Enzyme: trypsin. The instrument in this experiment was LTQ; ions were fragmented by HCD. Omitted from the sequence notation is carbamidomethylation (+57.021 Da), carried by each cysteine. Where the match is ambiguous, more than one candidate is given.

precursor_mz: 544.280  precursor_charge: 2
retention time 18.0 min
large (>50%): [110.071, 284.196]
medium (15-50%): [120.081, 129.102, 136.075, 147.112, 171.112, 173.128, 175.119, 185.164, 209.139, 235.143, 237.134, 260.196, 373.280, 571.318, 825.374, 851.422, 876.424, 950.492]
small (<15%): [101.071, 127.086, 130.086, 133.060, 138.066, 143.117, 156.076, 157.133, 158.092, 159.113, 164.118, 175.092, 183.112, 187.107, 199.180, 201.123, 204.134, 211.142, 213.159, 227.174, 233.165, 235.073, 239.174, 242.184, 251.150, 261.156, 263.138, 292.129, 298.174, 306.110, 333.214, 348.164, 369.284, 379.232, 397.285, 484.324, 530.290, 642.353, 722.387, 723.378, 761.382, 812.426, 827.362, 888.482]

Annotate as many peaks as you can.
y1+: 175.119
y6+: 722.387
y7+: 851.422
y8+: 950.492
b2+: 237.134
y1-NH3+: 158.092
b3-H2O+: 348.164
a2+: 209.139
H immonium: 110.071
F immonium: 120.081

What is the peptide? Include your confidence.
* HVEFVSVDR, probability 98%